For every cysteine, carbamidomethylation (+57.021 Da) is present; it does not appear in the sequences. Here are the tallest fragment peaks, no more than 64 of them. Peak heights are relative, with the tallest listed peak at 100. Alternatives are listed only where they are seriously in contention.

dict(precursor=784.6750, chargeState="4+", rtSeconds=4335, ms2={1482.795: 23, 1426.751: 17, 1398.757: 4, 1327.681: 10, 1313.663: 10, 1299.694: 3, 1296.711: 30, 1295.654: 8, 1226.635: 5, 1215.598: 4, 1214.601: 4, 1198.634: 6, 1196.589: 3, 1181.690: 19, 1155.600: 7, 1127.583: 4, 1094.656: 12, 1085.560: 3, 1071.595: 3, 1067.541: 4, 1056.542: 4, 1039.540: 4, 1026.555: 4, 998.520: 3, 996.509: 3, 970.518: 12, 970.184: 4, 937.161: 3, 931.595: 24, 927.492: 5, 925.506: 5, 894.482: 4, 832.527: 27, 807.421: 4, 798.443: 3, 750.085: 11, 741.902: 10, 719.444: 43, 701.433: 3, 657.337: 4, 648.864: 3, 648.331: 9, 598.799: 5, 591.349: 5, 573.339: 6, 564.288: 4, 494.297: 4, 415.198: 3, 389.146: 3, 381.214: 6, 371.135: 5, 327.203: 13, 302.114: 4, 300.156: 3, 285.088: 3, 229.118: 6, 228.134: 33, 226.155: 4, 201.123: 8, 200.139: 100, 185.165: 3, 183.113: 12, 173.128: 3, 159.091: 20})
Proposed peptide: NIVEAAAVRDITEASIWDSYVLPKLYAK 0.90
Calculated mass: 3134.6652 Da; Mass error: +1.8 ppm; Explained intensity: 70%; Backbone bonds with an ion: 12 of 27; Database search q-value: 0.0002; Protein's organism: Drosophila melanogaster; Precursor neutral mass: 3134.671 Da; Residues the ladder does not order: N1-I2, E4-S15, P23-K24, Y26-K28
Matched peaks: a(2)+ 200.139, y(6)+ 719.444, b(2)+ 228.134, y(11)+ 1296.711, y(7)+ 832.527, y(8)+ 931.595, y(12)+ 1482.795, imm W 159.091, y(10)+ 1181.690, b(3)+ 327.203, y(26)+++ isotope 970.518, y(9)+ 1094.656, y(12)++ 741.902, y(2)-NH3+ 201.123, int(PKLYA) 573.339, y(3)+ 381.214, int(VE) 229.118, y(10)++ 591.349, int(WDS-H2O) 371.135, y(26)+++ 970.184, y(4)+ 494.297, int(PK) 226.155, int(WD) 302.114, y(11)++ 648.864, y(25)+++ 937.161, int(WDS) 389.146, int(IWD) 415.198, y(13)++ 798.443, int(VEA) 300.156

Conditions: The sample analysed here came from Drosophila melanogaster. Conditions of this sample: material: ovary; extract: streptavidin-enriched biotinylated peptides. Protein digestion was performed with trypsin. The measurements used Orbitrap Eclipse as the mass spectrometer and HCD for fragmentation.